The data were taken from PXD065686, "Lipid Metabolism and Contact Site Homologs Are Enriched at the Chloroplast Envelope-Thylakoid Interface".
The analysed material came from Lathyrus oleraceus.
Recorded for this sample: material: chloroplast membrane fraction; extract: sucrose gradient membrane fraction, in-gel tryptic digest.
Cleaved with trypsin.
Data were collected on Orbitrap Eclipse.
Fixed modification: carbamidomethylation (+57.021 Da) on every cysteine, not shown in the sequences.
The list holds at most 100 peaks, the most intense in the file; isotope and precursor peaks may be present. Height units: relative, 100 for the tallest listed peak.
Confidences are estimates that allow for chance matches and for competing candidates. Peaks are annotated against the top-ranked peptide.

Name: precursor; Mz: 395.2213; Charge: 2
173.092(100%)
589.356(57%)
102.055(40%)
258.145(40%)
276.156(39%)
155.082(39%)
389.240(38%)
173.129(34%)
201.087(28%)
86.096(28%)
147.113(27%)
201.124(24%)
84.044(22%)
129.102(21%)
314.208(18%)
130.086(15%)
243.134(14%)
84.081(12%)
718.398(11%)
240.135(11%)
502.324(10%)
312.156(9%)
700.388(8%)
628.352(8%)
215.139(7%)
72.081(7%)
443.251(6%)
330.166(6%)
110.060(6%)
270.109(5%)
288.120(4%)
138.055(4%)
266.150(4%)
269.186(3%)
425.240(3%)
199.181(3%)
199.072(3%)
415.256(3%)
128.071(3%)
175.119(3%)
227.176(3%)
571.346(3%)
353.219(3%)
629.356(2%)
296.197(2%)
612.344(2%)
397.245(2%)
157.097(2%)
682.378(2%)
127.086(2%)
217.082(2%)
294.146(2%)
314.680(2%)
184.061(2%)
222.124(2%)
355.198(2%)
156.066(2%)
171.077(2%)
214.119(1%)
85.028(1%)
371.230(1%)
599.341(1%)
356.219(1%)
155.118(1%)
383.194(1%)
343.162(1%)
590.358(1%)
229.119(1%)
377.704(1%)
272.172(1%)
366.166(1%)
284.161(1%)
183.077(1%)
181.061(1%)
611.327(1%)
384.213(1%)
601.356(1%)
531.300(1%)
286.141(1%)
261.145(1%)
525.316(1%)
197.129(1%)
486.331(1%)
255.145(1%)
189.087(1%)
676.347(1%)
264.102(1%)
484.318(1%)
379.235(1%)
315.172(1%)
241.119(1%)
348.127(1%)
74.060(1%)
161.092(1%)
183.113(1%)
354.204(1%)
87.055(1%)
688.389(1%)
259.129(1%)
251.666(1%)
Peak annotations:
147.113,y1
276.156,y2
389.240,y3
502.324,y4
251.666,y4(2+)
589.356,y5
718.398,y6
201.087,b2
288.120,b3
129.102,y1-H2O
130.086,y1-NH3
258.145,y2-H2O
259.129,y2-NH3
371.230,y3-H2O
484.318,y4-H2O
571.346,y5-H2O
700.388,y6-H2O
183.077,b2-H2O
270.109,b3-H2O
383.194,b4-H2O
173.092,a2
173.129,int. SL-CO
183.113,int. SL-H2O
189.087,int. ES-CO
199.072,int. ES-H2O
199.181,int. LL-CO
201.124,int. SL
215.139,int. LE-CO
217.082,int. ES
227.176,int. LL
243.134,int. LE
296.197,int. SLL-H2O
312.156,int. ESL-H2O
314.208,int. SLL
330.166,int. ESL
356.219,int. LLE
443.251,int. ESLL
84.044,imm E-H2O
84.081,imm K-NH3
86.096,imm L/I
102.055,imm E
590.358,y5+i
Sequence: AESLLEK
Assignment confidence: secure
Mods: none | Formula: C34H60N8O13 | Theoretical neutral mass: 788.4280 Da | Error: +0.1 ppm | Matched intensity: 81% | Source protein: SLH domain-containing protein (KIW84_012805, A0A9D5BIE7) | Order not shown by the fragments: none